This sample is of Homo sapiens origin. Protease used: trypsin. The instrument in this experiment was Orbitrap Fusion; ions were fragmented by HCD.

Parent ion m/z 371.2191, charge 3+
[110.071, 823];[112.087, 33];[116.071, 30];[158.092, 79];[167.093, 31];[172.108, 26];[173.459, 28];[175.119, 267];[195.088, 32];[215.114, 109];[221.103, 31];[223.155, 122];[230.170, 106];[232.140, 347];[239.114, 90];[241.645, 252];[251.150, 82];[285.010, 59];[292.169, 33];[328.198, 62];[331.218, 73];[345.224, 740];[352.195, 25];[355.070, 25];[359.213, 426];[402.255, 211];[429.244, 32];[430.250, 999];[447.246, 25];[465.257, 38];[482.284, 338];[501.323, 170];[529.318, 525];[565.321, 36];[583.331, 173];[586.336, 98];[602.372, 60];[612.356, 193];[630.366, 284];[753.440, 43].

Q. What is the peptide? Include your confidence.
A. (+229.16)-EAVTHIGR (confidence 99%)

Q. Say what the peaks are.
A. [(110.071, "immonium H"), (112.087, "immonium R-NH3"), (158.092, "y1-NH3"), (175.119, "y1"), (215.114, "y2-NH3"), (221.103, "int. TH-H2O"), (223.155, "int. HI-CO"), (230.170, "whole tag"), (232.140, "y2"), (239.114, "int. TH"), (241.645, "y4 2+"), (251.150, "int. HI"), (292.169, "y5 2+"), (328.198, "y3-NH3"), (331.218, "a1"), (345.224, "y3"), (352.195, "int. THI"), (359.213, "b1"), (402.255, "a2"), (430.250, "b2"), (465.257, "y4-NH3"), (482.284, "y4"), (501.323, "a3"), (529.318, "b3"), (565.321, "y5-H2O"), (583.331, "y5"), (602.372, "a4"), (612.356, "b4-H2O"), (630.366, "b4"), (753.440, "y7")]

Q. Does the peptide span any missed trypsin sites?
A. Missed cleavages: none.

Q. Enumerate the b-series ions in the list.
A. b1, b2, b3 and b4.

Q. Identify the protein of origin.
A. Eukaryotic translation initiation factor 4E (EIF4E, P06730), residues 174 to 181.

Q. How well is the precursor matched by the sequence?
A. theoretical_mz=371.2189; error=+0.6 ppm.